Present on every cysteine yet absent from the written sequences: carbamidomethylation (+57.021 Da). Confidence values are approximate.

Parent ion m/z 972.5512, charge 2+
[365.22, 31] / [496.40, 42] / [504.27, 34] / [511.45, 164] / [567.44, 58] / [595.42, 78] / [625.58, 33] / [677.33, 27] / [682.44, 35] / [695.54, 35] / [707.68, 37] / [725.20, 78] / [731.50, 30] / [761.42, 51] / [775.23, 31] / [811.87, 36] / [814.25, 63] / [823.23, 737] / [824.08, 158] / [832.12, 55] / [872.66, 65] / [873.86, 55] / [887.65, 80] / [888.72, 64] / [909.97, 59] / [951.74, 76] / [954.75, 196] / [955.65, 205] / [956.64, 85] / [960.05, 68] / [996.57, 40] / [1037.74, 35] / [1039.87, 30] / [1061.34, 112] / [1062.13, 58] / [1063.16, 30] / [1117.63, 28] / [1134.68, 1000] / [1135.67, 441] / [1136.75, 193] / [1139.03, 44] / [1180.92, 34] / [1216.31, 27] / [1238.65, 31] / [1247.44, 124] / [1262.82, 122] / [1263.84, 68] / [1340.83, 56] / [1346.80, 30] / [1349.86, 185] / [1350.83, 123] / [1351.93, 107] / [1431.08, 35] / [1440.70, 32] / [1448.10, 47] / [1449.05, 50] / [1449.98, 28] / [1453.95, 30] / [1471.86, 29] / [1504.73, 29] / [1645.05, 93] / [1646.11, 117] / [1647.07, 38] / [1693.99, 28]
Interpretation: SLVPVVSKPSSGLSFGNIR
Confidence in the match: 0.90
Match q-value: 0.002
Precursor neutral mass: 1943.088 Da
Stretches of unproven order: S1-L2, P4-V5, S10-R19
Fragment annotation: 496.40 (b5) | 567.44 (a6) | 595.42 (b6) | 682.44 (b7) | 725.20 (y14++) | 823.23 (y16++) | 872.66 (y17++) | 1037.74 (y10) | 1117.63 (y11-NH3) | 1134.68 (y11) | 1135.67 (y11 iso1) | 1262.82 (y12) | 1263.84 (y12 iso1) | 1349.86 (y13) | 1350.83 (y13 iso1) | 1645.05 (y16) | 1646.11 (y16 iso1)

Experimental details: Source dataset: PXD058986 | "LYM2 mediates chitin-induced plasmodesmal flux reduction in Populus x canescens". In terms of species, the sample is from Populus tremula x Populus alba. Protease for the digest: trypsin. Instrument of acquisition: LTQ Orbitrap Velos. Fragment m/z values are accurate only to about 0.5.